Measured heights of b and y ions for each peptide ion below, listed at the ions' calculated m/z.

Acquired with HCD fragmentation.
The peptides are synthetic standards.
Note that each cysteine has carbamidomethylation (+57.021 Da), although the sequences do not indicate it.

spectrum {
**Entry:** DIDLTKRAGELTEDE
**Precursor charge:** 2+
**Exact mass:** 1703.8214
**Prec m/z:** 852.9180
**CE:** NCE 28
#peak_mz	I	Annotation
779.391	1.00	b14^2
344.145	0.45	b3
721.878	0.41	b13^2
738.862	0.26	y13^2
795.404	0.26	y14^2
681.349	0.25	y12^2
229.118	0.20	b2
263.087	0.18	y2
657.357	0.14	b12^2
1248.607	0.13	y11
1099.574	0.12	b10
493.178	0.12	y4
1212.658	0.12	b11
1019.464	0.11	y9
842.473	0.10	b7
1147.559	0.09	y10
457.229	0.08	b4
606.833	0.08	b11^2
558.277	0.08	b5
606.262	0.07	y5
1476.718	0.07	y13
148.060	0.06	y1
550.291	0.06	b10^2
392.130	0.06	y3
913.510	0.06	b8
624.807	0.05	y11^2
970.532	0.05	b9
1313.706	0.04	b12
863.363	0.03	y8
1361.691	0.03	y12
1442.749	0.03	b13
792.326	0.02	y7
574.283	0.01	y10^2
735.304	0.01	y6
1557.776	0.01	b14
686.372	0.01	b6
}

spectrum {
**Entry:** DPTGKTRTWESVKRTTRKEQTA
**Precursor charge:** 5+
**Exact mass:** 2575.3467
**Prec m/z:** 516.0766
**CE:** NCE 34
#peak_mz	I	Annotation
213.087	1.00	b2
693.375	0.88	y17^3
191.103	0.74	y2
755.080	0.54	y19^3
314.135	0.41	b3
548.294	0.40	b14^3
702.900	0.28	y12^2
468.935	0.27	y12^3
736.073	0.27	y18^3
753.405	0.26	b19^3
788.763	0.25	y20^3
499.251	0.21	b5
767.421	0.20	y13^2
496.260	0.13	b13^3
429.227	0.09	b8^2
319.161	0.07	y3
}

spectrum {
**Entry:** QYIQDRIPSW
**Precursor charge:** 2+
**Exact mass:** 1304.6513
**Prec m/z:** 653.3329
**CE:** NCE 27
#peak_mz	I	Annotation
389.182	1.00	y3
901.453	0.94	y7
1014.537	0.69	y8
292.129	0.50	y2
917.484	0.43	b7
773.394	0.39	y6
205.097	0.27	y1
658.367	0.18	y5
405.213	0.18	b3
551.288	0.11	b9^2
507.772	0.10	y8^2
804.400	0.09	b6
1177.600	0.08	y9
1101.569	0.08	b9
451.230	0.07	y7^2
387.201	0.07	y6^2
502.266	0.06	y4
459.246	0.04	b7^2
533.272	0.03	b4
589.304	0.02	y9^2
648.299	0.01	b5
402.704	0.01	b6^2
}

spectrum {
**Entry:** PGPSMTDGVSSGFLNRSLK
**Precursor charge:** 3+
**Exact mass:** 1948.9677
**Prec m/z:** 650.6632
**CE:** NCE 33
#peak_mz	I	Annotation
926.965	1.00	y18^2
849.928	0.88	y16^2
1108.611	0.85	y10
740.891	0.79	y14^2
632.854	0.56	y12^2
155.081	0.56	b2
934.547	0.46	y8
806.412	0.46	y15^2
1021.579	0.43	y9
898.454	0.42	y17^2
730.457	0.42	y6
554.809	0.42	y10^2
617.373	0.36	y5
147.113	0.34	y1
743.303	0.27	b8
690.367	0.26	y13^2
877.525	0.22	y7
1264.701	0.21	y12
686.281	0.20	b7
842.371	0.18	b9
470.207	0.17	b5
511.293	0.15	y9^2
467.777	0.14	y8^2
802.380	0.13	b16^2
1379.728	0.11	y13
571.254	0.10	b6
339.166	0.10	b4
845.896	0.09	b17^2
503.330	0.05	y4
439.266	0.05	y7^2
1480.775	0.05	y14
347.229	0.05	y3
365.732	0.04	y6^2
260.197	0.04	y2
}

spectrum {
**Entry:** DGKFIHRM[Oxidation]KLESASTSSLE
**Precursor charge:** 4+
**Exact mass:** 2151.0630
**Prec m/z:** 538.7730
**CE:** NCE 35
#peak_mz	I	Annotation
148.060	1.00	y1
539.612	0.11	b14^3
261.145	0.09	y2
561.303	0.08	b5
765.398	0.06	b13^2
808.914	0.06	b14^2
573.294	0.04	b15^3
859.438	0.04	b15^2
510.601	0.04	b13^3
946.470	0.04	b17^2
686.364	0.04	b11^2
698.362	0.03	b6
448.219	0.03	b4
301.151	0.02	b3
729.880	0.02	b12^2
902.954	0.02	b16^2
621.842	0.02	b10^2
617.980	0.01	y16^3
565.300	0.01	b9^2
173.056	0.01	b2
377.203	0.01	b9^3
}

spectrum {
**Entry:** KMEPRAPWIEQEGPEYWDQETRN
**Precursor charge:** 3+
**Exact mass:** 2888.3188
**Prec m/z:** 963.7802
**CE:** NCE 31
#peak_mz	I	Annotation
948.417	1.00	y7
762.323	0.83	y12^2
762.338	0.83	y6
647.311	0.82	y5
1394.597	0.70	y11
1111.480	0.63	y8
1337.576	0.52	y10
1238.635	0.45	b10
619.821	0.42	b10^2
683.850	0.38	b11^2
748.372	0.36	b12^2
390.210	0.36	y3
669.291	0.36	y10^2
555.300	0.33	b9^2
1109.592	0.33	b9
1251.078	0.33	y20^2
996.508	0.30	b8
776.882	0.27	b13^2
389.185	0.27	b3
498.758	0.25	b8^2
519.252	0.22	y4
1523.640	0.21	y12
889.930	0.21	b15^2
1495.736	0.19	b12
697.802	0.18	y11^2
1240.523	0.17	y9
971.462	0.17	b16^2
1552.758	0.16	b13
713.376	0.15	b6
1381.119	0.14	y22^2
1366.694	0.13	b11
1315.599	0.12	y21^2
289.162	0.11	y2
260.143	0.11	b2
642.339	0.08	b5
1122.015	0.08	b18^2
1651.698	0.06	y13
1064.501	0.05	b17^2
825.409	0.05	b14^2
1780.741	0.04	y14
133.061	0.03	y1
405.718	0.02	b7^2
}

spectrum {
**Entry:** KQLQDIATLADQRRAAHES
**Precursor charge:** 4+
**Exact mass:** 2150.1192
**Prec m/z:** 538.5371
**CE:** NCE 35
#peak_mz	I	Annotation
713.363	1.00	y13^2
677.845	0.72	y12^2
613.330	0.57	b5
477.747	0.30	y8^2
627.321	0.24	y11^2
827.419	0.16	y15^2
570.779	0.13	y10^2
769.905	0.10	y14^2
106.050	0.10	y1
726.414	0.09	b6
639.685	0.07	b17^3
370.245	0.06	b3
357.176	0.06	y9^3
891.448	0.06	y16^2
670.327	0.06	y6
475.911	0.04	y13^3
452.232	0.04	y12^3
535.260	0.04	y9^2
318.834	0.04	y8^3
307.169	0.04	b5^2
797.452	0.03	b7
498.303	0.03	b4
257.161	0.03	b2
249.655	0.03	b4^2
372.151	0.02	y3
898.499	0.01	b8
418.550	0.01	y11^3
235.092	0.01	y2
399.229	0.01	b7^2
}